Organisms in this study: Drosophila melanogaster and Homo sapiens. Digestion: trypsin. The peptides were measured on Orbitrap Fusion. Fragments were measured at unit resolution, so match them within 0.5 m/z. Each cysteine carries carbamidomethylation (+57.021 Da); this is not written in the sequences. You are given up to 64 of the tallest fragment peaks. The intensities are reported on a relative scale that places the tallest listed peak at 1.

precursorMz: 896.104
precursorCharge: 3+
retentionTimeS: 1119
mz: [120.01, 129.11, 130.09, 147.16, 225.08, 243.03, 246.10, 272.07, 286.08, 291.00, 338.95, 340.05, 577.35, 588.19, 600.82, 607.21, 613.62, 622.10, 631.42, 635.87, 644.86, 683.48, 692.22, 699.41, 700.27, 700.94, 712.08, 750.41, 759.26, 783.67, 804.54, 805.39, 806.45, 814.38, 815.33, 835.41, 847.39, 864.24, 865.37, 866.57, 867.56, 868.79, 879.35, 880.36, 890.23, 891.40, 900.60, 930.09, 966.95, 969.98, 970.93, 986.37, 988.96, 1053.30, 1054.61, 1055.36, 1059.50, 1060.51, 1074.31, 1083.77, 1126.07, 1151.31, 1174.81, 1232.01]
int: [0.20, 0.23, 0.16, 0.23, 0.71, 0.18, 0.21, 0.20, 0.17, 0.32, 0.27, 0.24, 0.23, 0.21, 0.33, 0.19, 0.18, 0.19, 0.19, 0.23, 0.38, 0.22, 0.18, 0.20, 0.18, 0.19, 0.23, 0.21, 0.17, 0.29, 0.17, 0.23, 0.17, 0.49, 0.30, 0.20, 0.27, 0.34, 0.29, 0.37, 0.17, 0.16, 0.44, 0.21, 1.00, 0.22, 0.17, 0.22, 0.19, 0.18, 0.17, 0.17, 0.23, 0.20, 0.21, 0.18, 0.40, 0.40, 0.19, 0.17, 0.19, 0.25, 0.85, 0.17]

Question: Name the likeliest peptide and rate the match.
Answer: {"HSNPGSSGIQDAHPNQPGAAADAFLVK": 0.99}

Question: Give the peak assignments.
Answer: immonium F at 120.01, y1-H2O at 129.11, y1 at 147.16, b2 at 225.08, y2 at 246.10, b6++ at 291.00, b3 at 338.95, y5 at 577.35, b13++ at 644.86, y6 at 692.22, b15++ at 750.41, y24+++ at 783.67, b16-H2O++ at 805.39, b16++ at 814.38, precursor-H2O+++ at 890.23, b21-H2O++ at 988.96, y11 at 1059.50, y23++ at 1126.07, b12 at 1151.31, y24++ at 1174.81, y25++ at 1232.01

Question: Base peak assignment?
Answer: The peak at m/z 890.23 is assigned to precursor-H2O+++, which represents the whole peptide after loss of water.